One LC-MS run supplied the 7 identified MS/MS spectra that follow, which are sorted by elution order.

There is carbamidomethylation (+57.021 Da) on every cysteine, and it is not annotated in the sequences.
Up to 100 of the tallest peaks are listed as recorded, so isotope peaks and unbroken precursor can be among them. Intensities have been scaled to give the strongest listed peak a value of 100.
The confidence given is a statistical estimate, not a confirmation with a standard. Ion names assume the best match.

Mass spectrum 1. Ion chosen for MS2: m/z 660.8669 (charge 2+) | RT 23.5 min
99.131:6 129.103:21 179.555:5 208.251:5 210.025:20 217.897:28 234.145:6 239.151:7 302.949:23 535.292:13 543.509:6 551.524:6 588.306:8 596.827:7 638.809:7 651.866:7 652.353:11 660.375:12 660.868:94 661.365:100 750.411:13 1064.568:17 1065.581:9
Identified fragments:
234.145	y2 +SK
535.292	y5 +GPF
750.411	y7 +SK
1064.568	y10 +NTV
596.827	y11^2 +Q
129.103	y1-H2O
588.306	y11-NH3^2
239.151	b2-H2O
651.866	parent-H2O^2
652.353	parent-NH3^2
660.868	parent^2
661.365	parent^2 iso1
Top hit: KQNTVSKGPFSK
Match probability: 0.90
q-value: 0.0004

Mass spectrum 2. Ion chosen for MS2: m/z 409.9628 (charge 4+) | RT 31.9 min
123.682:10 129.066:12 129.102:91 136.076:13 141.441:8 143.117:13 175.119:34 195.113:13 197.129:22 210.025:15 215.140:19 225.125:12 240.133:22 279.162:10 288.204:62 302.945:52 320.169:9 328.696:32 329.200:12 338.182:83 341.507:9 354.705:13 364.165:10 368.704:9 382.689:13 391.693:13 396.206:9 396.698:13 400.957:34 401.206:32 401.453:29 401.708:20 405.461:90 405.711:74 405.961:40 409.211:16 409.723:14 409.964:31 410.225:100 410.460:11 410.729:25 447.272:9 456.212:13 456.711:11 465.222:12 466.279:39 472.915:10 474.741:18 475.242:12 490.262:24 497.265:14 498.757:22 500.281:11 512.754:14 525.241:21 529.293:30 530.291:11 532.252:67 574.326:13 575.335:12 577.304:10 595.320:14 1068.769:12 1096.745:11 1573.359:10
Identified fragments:
175.119	y1 +R
338.182	y2 +Y
466.279	y3 +K
595.320	y4 +E
354.705	y5^2 +I
465.222	b7^2
320.169	y2-H2O
225.125	y3-NH3^2
577.304	y4-H2O
474.741	y7-H2O^2
525.241	b4-H2O
391.693	b6-H2O^2
456.212	b7-H2O^2
512.754	b8-H2O^2
405.461	parent-H2O^4
405.711	parent-NH3^4
409.964	parent^4
136.076	imm(Y)
405.961	parent-NH3^4 iso1
456.711	b7-H2O^2 iso1
475.242	y7-H2O^2 iso1
Top hit: EQREKEEIEKYR
Match probability: 0.90
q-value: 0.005

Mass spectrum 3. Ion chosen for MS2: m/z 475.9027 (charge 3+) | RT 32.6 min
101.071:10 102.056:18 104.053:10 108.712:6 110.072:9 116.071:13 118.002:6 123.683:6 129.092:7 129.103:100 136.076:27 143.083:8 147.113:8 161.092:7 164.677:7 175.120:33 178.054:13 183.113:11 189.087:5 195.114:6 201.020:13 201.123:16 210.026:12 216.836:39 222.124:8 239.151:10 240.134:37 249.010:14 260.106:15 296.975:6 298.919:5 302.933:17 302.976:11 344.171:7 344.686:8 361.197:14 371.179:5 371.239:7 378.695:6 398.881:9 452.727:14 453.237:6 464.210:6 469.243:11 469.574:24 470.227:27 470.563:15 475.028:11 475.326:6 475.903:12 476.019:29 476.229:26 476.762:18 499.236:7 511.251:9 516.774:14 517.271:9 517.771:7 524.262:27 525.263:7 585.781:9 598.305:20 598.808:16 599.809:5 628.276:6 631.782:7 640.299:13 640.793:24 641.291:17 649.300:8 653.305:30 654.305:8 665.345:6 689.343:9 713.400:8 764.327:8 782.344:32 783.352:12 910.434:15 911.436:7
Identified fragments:
175.120	y1 +R
361.197	y2 +W
524.262	y3 +Y
653.305	y4 +E
782.344	y5 +E
910.434	y6 +K
649.300	y9^2 +QMQ
344.171	y2-NH3
764.327	y5-H2O
511.251	y7-NH3^2
640.299	y9-H2O^2
640.793	y9-NH3^2
239.151	b2-H2O
240.134	b2-NH3
371.179	b3-NH3
499.236	b4-NH3
378.695	b6-NH3^2
470.227	parent-NH3^3
475.903	parent^3
101.071	imm(Q)
102.056	imm(E)
104.053	imm(M)
136.076	imm(Y)
470.563	parent-NH3^3 iso1
525.263	y3 iso1
641.291	y9-NH3^2 iso1
654.305	y4 iso1
783.352	y5 iso1
911.436	y6 iso1
Top hit: KQMQKEEYWR
Match probability: 0.99
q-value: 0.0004

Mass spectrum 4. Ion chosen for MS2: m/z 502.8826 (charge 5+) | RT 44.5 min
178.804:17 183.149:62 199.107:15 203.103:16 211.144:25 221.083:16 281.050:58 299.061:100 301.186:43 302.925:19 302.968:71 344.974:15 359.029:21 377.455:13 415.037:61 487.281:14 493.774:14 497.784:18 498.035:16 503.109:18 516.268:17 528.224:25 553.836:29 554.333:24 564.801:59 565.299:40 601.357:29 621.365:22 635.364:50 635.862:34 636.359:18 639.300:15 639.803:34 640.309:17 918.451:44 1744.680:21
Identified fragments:
601.357	y6
301.186	y6^2
918.451	y9 +SDD
516.268	y10^2 +I
564.801	y11^2 +P
553.836	b10^2
635.364	b11^2 +Y
487.281	y5-NH3
554.333	b10^2 iso1
565.299	y11^2 iso1
635.862	b11^2 iso1
636.359	b11^2 iso2
Top hit: KKPVKVEAPEYIPISDDPKASAK
Match probability: 0.90
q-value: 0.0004

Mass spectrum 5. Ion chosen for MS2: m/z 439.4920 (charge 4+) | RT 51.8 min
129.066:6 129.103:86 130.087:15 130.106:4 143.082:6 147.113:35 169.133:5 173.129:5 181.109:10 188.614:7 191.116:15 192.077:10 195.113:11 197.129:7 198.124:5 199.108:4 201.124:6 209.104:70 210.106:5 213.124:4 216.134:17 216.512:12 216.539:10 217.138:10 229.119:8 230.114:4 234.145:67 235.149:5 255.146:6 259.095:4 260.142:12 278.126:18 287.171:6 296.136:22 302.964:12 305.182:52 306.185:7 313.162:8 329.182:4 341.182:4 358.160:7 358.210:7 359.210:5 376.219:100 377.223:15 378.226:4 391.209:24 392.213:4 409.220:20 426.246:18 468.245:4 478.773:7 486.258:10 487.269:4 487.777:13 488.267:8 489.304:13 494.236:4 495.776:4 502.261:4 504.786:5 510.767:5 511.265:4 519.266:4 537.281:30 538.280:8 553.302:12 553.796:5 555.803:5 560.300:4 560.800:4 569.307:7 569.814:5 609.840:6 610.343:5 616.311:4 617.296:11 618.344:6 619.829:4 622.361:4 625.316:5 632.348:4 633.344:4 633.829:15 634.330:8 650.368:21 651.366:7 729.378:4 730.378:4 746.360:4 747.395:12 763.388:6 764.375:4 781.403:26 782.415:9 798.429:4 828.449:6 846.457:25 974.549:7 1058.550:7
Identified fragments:
147.113	y1 +K
234.145	y2 +S
305.182	y3 +A
376.219	y4 +A
188.614	y4^2
489.304	y5 +I
618.344	y6 +E
747.395	y7 +E
846.457	y8 +V
974.549	y9 +K
487.777	y9^2
553.302	y10^2 +M
609.840	y11^2 +I
209.104	b2 +AH
296.136	b3 +S
409.220	b4 +I
537.281	b5 +Q
650.368	b6 +I
781.403	b7 +M
391.209	b7^2
504.786	b9^2 +KV
569.307	b10^2 +E
633.829	b11^2 +E
129.103	y1-H2O
130.087	y1-NH3
216.134	y2-H2O
287.171	y3-H2O
358.210	y4-H2O
729.378	y7-H2O
828.449	y8-H2O
478.773	y9-H2O^2
278.126	b3-H2O
519.266	b5-H2O
632.348	b6-H2O
763.388	b7-H2O
764.375	b7-NH3
495.776	b9-H2O^2
560.300	b10-H2O^2
560.800	b10-NH3^2
625.316	b11-NH3^2
181.109	a2
143.082	int. AA
173.129	int. SI-CO
201.124	int. SI
229.119	int. VE
230.114	int. AAS
259.095	int. EE
260.142	int. MK
329.182	int. SIQ
358.160	int. VEE
359.210	int. MKV
486.258	int. KVEE
130.106	y1-H2O iso1
210.106	b2 iso1
235.149	y2 iso1
306.185	y3 iso1
377.223	y4 iso1
378.226	y4 iso2
538.280	b5 iso1
569.814	b10^2 iso1
610.343	y11^2 iso1
634.330	b11^2 iso1
651.366	b6 iso1
Top hit: AHSIQIMKVEEIAASK
Match probability: 0.99
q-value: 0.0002

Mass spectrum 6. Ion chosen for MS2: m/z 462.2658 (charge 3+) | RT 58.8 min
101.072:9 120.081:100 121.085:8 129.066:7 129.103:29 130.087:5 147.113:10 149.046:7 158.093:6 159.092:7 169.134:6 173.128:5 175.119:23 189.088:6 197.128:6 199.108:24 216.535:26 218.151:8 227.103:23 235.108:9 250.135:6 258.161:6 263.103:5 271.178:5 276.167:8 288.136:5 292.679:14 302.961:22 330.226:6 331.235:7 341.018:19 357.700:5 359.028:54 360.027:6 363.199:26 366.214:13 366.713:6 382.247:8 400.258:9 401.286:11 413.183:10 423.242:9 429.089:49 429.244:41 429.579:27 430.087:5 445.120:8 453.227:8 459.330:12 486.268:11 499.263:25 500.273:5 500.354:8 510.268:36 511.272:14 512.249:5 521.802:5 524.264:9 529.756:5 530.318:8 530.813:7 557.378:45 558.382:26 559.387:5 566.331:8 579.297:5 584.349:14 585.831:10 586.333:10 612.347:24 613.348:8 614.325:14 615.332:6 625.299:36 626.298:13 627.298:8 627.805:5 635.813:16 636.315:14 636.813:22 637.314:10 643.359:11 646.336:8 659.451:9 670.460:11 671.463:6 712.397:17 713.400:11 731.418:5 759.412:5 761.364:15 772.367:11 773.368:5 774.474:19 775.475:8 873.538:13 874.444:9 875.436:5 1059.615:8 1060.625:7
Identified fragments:
147.113	y1 +K
218.151	y2 +A
331.235	y3 +L
459.330	y4 +K
659.451	y6 +TV
330.226	y6^2
774.474	y7 +D
873.538	y8 +V
1059.615	y9 +W
530.318	y9^2
643.359	y11^2 +PE
429.244	y11^3
197.128	b2 +VP
512.249	b4 +EW
129.103	y1-H2O
130.087	y1-NH3
521.802	y9-NH3^2
585.831	y10-H2O^2
586.333	y10-NH3^2
169.134	a2
159.092	imm(W)
429.579	y11^3 iso1
775.475	y7 iso1
1060.625	y9 iso1
Top hit: VPEWVDTVKLAK
Match probability: 0.90
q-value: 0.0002
Further peaks fit a co-eluting peptide: INRDLFDFSTR, 3+, precursor 461.91. Ions: y1 175.119, y2 276.167, y3 363.199, b4 499.263, y4 510.268, b5 612.347, y5 625.299, b6 759.412, y6 772.367, b7 874.444

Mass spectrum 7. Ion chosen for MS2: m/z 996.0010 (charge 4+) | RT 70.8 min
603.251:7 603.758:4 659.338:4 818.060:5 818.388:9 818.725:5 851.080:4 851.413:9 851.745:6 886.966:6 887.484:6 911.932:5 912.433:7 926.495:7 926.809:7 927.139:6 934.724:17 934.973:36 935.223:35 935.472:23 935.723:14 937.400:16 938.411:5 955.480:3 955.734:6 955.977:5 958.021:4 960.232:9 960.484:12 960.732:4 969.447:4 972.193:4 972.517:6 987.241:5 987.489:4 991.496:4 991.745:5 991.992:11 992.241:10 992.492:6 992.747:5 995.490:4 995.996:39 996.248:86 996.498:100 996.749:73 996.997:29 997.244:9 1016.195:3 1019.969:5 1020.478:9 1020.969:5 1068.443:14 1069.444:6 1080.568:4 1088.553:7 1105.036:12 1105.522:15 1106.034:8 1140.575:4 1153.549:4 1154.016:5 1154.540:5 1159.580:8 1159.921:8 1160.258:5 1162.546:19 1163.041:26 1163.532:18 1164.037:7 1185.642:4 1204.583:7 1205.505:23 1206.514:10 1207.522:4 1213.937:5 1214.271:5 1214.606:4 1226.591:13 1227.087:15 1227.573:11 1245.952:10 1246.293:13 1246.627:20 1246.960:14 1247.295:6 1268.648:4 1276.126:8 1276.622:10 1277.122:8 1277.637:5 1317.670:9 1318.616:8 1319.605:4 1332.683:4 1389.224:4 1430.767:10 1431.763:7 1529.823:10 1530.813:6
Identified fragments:
937.400	y9
1068.443	y10 +M
1205.505	y11 +H
603.251	y11^2
911.932	y16^2
969.447	y17^2 +D
1019.969	y18^2 +T
1105.036	y20^2 +GL
1162.546	y21^2 +D
1226.591	y22^2 +K
818.060	y22^3
1276.126	y23^2 +V
851.080	y23^3
1332.683	y24^2 +I
1389.224	y25^2 +L
1245.952	y34^3
934.724	y34^4
1204.583	b12
1317.670	b13 +L
659.338	b13^2
1430.767	b14 +I
1529.823	b15 +V
886.966	b17^2 +KD
1140.575	b32^3
1153.549	y21-H2O^2
1154.016	y21-NH3^2
991.496	parent-H2O^4
991.745	parent-NH3^4
995.996	parent^4
603.758	y11^2 iso1
818.388	y22^3 iso1
818.725	y22^3 iso2
851.413	y23^3 iso1
851.745	y23^3 iso2
912.433	y16^2 iso1
934.973	y34^4 iso1
935.223	y34^4 iso2
935.472	y34^4 iso3
938.411	y9 iso1
991.992	parent-NH3^4 iso1
992.241	parent-NH3^4 iso2
992.492	parent-NH3^4 iso3
996.248	parent^4 iso1
996.498	parent^4 iso2
996.749	parent^4 iso3
1020.478	y18^2 iso1
1069.444	y10 iso1
1163.041	y21^2 iso1
1206.514	y11 iso1
1207.522	y11 iso2
1227.087	y22^2 iso1
1246.293	y34^3 iso1
1246.627	y34^3 iso2
1246.960	y34^3 iso3
1276.622	y23^2 iso1
1277.122	y23^2 iso2
1431.763	b14 iso1
1530.813	b15 iso1
Top hit: GSTPYGGVKLEDLIVKDGLTDVYNKIHMGSCAENTAK
Match probability: 0.99
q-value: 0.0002

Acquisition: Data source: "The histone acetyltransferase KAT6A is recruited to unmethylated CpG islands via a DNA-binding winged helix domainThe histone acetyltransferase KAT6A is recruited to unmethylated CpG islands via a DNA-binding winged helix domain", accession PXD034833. The sample derives from Homo sapiens. Conditions of this sample: strain: HEK293; material: cells; extract: FLAG immunoprecipitation. Protease used: trypsin. Acquired on Q Exactive HF with HCD.